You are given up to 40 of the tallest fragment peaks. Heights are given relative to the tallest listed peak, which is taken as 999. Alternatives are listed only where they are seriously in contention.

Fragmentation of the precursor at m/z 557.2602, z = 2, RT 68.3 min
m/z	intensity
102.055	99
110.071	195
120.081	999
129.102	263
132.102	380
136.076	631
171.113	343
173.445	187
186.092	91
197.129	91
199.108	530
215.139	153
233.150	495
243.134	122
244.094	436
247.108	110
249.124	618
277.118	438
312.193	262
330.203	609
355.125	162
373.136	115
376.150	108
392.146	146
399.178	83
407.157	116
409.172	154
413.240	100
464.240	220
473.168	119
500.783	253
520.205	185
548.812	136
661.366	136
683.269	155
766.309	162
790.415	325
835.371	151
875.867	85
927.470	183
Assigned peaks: 102.055 (Imm-E); 120.081 (Imm-F); 132.102 (y1); 136.076 (Imm-Y); 171.113 (int TP-CO); 199.108 (int TP); 215.139 (y2-H2O); 233.150 (y2); 244.094 (int DQ); 249.124 (a2); 277.118 (b2); 312.193 (y3-H2O); 330.203 (y3); 355.125 (int EDQ-H2O); 373.136 (int EDQ); 392.146 (b3); 407.157 (int DQY); 413.240 (y4-H2O); 520.205 (b4); 683.269 (b5); 766.309 (b6-H2O)
Peptide candidates:
1) FEDQYTPTI - 0.99
Monoisotopic mass: 1112.5026 Da | Explained intensity: 70% | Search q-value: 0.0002 | Source protein: GTP-binding protein Rhes (RASD2, Q96D21) | Organism: Homo sapiens | Order taken from the database: F1-E2

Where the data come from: The sample was taken from Homo sapiens. There was no protease digestion in this experiment. The mass spectrometer used for acquisition was Orbitrap Fusion.